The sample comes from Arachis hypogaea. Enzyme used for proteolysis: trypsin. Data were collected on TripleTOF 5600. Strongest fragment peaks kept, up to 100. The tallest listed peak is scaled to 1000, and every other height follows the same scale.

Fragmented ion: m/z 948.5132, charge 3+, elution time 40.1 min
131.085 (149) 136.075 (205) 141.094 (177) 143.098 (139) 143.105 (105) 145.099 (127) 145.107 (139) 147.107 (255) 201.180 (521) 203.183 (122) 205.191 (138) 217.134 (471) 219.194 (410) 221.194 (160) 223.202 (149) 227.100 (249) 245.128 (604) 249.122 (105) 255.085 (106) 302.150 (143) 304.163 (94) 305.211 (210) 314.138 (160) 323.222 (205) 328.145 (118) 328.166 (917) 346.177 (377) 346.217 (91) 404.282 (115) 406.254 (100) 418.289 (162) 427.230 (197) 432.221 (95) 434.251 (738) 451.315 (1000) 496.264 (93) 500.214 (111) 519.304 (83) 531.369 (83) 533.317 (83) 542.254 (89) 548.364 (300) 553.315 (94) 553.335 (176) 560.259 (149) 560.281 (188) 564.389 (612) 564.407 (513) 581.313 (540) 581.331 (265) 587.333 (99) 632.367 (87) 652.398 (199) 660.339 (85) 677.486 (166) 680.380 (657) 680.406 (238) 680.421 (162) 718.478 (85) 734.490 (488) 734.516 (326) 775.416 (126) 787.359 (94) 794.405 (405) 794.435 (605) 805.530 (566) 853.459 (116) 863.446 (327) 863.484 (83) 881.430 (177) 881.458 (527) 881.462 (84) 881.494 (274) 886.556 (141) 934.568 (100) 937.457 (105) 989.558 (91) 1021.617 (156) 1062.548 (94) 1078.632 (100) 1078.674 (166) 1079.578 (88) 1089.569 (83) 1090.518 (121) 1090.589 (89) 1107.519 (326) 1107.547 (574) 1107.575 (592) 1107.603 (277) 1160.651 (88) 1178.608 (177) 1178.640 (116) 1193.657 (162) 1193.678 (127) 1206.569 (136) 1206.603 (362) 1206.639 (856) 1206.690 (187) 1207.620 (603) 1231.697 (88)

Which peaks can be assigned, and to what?
451.315: y1 +K[+304.2054]
564.407: y2 +L
677.486: y3 +I
734.516: y4 +G
805.530: y5 +A
1021.617: y7 +SE
1078.632: y8 +G
1193.678: y9 +D
434.251: b1 +[+304.2054]-E
581.331: b2 +F
680.380: b3 +V
794.435: b4 +N
881.462: b5 +S
1107.575: b7 +PE
1206.639: b8 +V
863.446: b5-18
1089.569: b7-18
1090.518: b7-17
406.254: a1
553.335: a2
652.398: a3
1178.640: a8
328.166: int PFT-18
346.177: int PFT
305.211: whole tag

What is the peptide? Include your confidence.
* [+304.2054]-EFVNSPEVPFTVDGSEAGILK[+304.2054] (very high)